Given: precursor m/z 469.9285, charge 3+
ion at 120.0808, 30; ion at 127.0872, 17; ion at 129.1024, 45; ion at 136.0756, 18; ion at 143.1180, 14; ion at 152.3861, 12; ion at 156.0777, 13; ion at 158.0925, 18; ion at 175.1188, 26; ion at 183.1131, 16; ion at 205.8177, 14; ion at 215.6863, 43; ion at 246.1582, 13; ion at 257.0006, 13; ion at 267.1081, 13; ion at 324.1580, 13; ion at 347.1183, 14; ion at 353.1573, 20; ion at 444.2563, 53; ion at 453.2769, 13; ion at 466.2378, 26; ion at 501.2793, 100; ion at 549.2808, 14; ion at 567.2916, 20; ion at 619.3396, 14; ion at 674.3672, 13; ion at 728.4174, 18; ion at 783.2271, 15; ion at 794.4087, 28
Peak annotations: y1-NH3 = 158.0925, y1 = 175.1188, y2 = 246.1582, b4 = 353.1573, y4 = 444.2563, b5 = 466.2378, y5 = 501.2793, b6-H2O = 549.2808, b6 = 567.2916, y8 = 728.4174, b9 = 794.4087
Top hit: TGGHLTIGGLGPTAR
Chance of being right: 0.99
Molecular formula: C60H102N20O19 | Calculated mass: 1406.7630 Da | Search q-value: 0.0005 | Neutral mass: 1406.764 Da | Residues whose order the peaks leave open: T1-H4, P12-T13

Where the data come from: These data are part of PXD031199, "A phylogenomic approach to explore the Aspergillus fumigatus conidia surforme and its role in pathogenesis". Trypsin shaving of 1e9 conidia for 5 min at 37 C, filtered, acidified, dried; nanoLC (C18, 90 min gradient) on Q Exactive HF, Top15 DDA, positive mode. Sample details: material: conidial surface peptides (trypsin shaving); medium: potato dextrose agar. The protein sample was treated with trypsin for digestion. For these measurements the instrument was Q Exactive HF.